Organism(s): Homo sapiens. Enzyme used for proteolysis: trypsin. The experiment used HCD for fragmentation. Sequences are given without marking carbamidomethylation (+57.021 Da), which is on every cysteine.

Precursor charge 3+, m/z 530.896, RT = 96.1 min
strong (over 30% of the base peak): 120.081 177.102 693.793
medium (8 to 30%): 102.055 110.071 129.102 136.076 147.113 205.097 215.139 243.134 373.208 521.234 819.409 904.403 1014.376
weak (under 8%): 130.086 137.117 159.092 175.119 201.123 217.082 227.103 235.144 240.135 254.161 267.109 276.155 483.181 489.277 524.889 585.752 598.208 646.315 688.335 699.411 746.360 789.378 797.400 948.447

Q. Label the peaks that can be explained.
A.
  102.055 imm. E
  110.071 imm. H
  120.081 imm. F
  129.102 y1-H2O
  130.086 y1-NH3
  147.113 y1
  159.092 imm. W
  177.102 a2
  205.097 b2
  217.082 internal SE
  227.103 internal EP
  267.109 internal EH
  276.155 y2
  373.208 y3
  483.181 internal SEEH
  521.234 y8²⁺
  524.889 p-H2O³⁺
  585.752 y9²⁺
  688.335 y5
  693.793 y11²⁺
  789.378 y6
  904.403 y7

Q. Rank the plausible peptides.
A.
- GFSEEHN(deam)TWEPEK, probability 99%

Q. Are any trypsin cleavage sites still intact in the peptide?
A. Missed sites: 0.

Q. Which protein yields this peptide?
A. Chromobox protein homolog 5 (CBX5, P45973), residues 43 to 55.

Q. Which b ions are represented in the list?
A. b2.

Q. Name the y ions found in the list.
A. y1, y2, y3, y5, y6, y7, y8, y9 and y11.